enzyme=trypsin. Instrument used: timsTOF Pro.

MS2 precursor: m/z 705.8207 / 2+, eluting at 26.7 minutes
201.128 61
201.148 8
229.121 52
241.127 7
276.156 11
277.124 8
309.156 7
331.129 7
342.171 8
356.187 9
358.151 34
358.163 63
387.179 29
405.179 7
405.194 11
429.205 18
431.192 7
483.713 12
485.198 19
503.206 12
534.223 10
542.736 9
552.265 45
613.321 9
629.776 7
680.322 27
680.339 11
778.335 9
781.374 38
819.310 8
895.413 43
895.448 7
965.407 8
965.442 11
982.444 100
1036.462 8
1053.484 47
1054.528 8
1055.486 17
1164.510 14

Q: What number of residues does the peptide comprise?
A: Residue count: 12.

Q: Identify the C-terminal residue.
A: Lysine, K.

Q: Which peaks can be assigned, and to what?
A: 276.156 y2 +EK, 405.194 y3 +E, 552.265 y4 +F, 680.322 y5 +Q, 781.374 y6 +T, 895.413 y7 +N, 982.444 y8 +S, 1053.484 y9 +A, 229.121 b2 +DL, 358.163 b3 +E, 429.205 b4 +A, 965.407 y8-NH3, 1036.462 y9-NH3, 1164.510 y10-H2O, 405.179 int QFE, 534.223 int QFEE

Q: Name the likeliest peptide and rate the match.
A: DLEASNTQFEEK
Assignment confidence: confident
Competing matches: -

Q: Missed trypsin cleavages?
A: No missed sites.

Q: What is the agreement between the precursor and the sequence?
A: Computed m/z 705.8228, giving -3.0 ppm error.